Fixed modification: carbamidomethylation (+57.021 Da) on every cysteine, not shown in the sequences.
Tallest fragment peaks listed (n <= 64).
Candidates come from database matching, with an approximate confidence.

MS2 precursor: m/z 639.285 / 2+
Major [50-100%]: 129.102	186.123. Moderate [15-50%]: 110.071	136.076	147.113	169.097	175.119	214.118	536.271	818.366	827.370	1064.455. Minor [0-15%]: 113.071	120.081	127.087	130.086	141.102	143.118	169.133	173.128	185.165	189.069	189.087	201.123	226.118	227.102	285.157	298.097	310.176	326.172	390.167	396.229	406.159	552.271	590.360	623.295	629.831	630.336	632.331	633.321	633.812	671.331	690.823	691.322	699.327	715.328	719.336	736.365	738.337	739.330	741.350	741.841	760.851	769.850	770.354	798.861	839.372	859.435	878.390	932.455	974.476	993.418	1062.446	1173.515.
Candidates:
  NVADYYP(ox)EYK	65%
Labelled peaks: 129.102 -> y1-H2O, 130.086 -> y1-NH3, 136.076 -> Imm-Y, 147.113 -> y1, 186.123 -> a2, 214.118 -> b2, 285.157 -> b3, 310.176 -> y2, 406.159 -> int YP(ox)E, 552.271 -> y4, 715.328 -> y5, 878.390 -> y6, 993.418 -> y7, 1064.455 -> y8

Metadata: Species in the dataset: Homo sapiens and Mus musculus. The sample: strain: C57BL/6; material: cerebellum; genotype: Sacs knockout; extract: whole tissue lysate (8 M urea); method: Orbitrap Exploris 480. Cleaved with trypsin. For these spectra the fragmentation method was HCD.